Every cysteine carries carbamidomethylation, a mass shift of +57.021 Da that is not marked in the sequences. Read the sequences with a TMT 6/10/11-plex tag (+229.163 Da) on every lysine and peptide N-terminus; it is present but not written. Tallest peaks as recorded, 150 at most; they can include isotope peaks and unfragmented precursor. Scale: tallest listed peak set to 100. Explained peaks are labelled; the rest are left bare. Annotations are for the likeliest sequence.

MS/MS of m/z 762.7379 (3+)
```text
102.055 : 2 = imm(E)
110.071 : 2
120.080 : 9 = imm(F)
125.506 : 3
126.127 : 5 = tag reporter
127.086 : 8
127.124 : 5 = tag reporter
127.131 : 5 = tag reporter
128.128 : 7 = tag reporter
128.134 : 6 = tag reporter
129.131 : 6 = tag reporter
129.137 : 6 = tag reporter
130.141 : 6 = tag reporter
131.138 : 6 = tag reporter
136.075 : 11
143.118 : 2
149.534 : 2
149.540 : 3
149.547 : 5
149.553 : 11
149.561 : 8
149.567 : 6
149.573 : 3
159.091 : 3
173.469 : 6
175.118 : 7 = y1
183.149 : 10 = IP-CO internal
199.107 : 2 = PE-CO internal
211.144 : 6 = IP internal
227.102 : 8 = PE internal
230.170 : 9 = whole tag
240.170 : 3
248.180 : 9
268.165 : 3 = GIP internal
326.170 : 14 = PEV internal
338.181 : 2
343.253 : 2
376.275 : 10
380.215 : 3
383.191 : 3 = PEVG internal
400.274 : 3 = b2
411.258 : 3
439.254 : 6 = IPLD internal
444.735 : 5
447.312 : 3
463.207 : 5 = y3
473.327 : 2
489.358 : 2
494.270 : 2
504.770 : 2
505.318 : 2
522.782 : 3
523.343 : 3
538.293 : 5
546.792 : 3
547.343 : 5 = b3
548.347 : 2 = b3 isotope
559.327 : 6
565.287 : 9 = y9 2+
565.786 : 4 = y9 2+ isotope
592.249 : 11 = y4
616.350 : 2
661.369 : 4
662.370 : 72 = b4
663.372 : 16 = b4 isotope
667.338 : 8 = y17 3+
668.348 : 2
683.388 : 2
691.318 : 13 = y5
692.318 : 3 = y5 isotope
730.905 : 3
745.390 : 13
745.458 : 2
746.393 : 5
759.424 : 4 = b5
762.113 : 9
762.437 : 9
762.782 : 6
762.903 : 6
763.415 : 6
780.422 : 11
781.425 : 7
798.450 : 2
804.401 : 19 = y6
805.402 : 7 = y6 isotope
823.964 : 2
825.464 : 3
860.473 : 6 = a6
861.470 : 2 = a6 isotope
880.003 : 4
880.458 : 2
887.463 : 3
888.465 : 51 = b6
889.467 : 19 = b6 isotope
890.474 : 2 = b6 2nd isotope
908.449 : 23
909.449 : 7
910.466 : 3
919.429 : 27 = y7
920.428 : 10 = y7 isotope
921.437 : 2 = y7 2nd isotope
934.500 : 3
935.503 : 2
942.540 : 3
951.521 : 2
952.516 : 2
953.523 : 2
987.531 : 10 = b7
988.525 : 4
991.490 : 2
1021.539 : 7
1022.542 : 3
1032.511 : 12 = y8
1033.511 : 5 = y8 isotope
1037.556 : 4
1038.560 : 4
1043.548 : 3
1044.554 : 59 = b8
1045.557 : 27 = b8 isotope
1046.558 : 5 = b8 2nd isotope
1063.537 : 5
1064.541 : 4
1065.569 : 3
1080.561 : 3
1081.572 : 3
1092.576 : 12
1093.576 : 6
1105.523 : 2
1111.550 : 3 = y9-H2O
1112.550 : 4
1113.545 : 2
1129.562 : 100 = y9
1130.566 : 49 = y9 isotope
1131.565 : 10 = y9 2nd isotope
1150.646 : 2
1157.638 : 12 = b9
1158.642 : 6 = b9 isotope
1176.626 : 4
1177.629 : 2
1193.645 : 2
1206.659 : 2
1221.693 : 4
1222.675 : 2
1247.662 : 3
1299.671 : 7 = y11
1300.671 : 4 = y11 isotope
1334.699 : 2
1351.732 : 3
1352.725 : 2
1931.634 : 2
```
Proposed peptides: {"GLFDPEVGIPLDLVEQCR": "high"}
Formula: C99[13C]4H165N24[15N]O31S
Mass error: -0.4 ppm
Intensity explained: 65%
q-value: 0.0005
Source protein: AB hydrolase-1 domain-containing protein (CTHT_0024670, G0S5L4)
Measured neutral mass: 2285.192 Da

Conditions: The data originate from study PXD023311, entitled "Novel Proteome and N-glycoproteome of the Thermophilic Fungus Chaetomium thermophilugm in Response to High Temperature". The sample is from Thermochaetoides thermophila. The sample: strain: CGMCC 3.17990; material: mycelium; medium: CCM medium; time: 3 days growth; temperature: 30, 50 and 55 °C mixed in one TMT set; fraction: 16. The digest was prepared with trypsin. The instrument in this experiment was Q Exactive Plus; ions were fragmented by HCD.